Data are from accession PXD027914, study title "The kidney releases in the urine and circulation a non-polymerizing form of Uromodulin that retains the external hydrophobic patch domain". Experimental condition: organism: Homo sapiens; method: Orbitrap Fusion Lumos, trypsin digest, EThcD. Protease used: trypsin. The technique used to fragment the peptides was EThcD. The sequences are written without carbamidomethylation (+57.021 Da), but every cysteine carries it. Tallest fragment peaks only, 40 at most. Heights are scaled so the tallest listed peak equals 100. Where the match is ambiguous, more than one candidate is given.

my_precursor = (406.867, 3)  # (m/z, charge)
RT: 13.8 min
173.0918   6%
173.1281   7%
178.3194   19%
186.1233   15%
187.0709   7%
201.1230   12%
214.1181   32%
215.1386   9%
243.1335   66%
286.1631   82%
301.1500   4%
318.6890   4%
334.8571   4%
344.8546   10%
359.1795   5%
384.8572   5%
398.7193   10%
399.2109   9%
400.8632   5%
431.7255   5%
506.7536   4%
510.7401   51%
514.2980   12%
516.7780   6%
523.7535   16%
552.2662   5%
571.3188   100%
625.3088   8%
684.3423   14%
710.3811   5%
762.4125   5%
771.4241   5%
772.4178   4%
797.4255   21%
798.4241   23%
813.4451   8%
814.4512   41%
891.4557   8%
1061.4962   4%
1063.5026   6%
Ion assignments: y(9)²⁺ 523.75, z(3) +AER 359.18, b(2) +TA 173.09, c(10) 1061.50, precursor-H2O³⁺ 400.86
First choice: TASVFSNHAER, 90%
Share of listed intensity explained: 6%
Bonds covered: 3 of 10
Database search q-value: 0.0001